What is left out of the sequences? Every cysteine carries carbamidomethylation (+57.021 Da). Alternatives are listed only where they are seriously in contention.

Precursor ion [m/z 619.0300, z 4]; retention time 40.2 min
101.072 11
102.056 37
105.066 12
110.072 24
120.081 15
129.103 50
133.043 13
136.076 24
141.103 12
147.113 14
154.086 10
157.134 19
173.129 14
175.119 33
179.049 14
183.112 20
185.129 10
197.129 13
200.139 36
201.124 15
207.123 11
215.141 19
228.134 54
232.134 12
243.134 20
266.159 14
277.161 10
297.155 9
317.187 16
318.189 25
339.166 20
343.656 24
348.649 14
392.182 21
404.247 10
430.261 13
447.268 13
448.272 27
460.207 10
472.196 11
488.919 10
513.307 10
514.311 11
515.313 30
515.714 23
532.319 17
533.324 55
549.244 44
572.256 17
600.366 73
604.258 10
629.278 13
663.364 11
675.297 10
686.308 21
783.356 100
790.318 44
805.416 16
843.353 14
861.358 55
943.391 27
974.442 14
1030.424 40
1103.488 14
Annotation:
175.119 → y(1) +R
549.244 → y(5)
686.308 → y(6) +H
343.656 → y(6)++
783.356 → y(7) +P
392.182 → y(7)++
943.391 → y(8) +C
472.196 → y(8)++
1030.424 → y(9) +S
515.714 → y(9)++
572.256 → y(10)++ +L
629.278 → y(11)++ +N
460.207 → b(4)
604.258 → b(6) +SG
675.297 → b(7) +A
790.318 → b(8) +D
861.358 → b(9) +A
974.442 → b(10) +L
1103.488 → b(11) +E
843.353 → b(9)-H2O
157.134 → AL-CO internal
173.129 → LS-CO internal
183.112 → LS-H2O internal
185.129 → AL internal
200.139 → LN-CO internal
201.124 → LS internal
215.141 → LE-CO internal
228.134 → LN internal
243.134 → LE internal
102.056 → Imm-E
110.072 → Imm-H
133.043 → Imm-C(cam)
Proposed peptide: KSEDSGADALELNLSCPHGMGER 99%
Modified residues: only the fixed ones | Calculated monoisotopic mass: 2472.1009 Da | Error: -4.1 ppm | Protein match: Dihydropyrimidine dehydrogenase [NADP(+)] (DPYD, Q12882) | Organism: Homo sapiens | Order not shown by the fragments: K1-D4, S5-G6, G19-E22

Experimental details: The sample analysed here came from Homo sapiens. Conditions of this sample: material: PBMC culture supernatant; treatment: inflammatory stimulation plus dexamethasone; method: Q Exactive LC-MS/MS. Digestion of the proteins employed trypsin. The peptide ions were fragmented by HCD.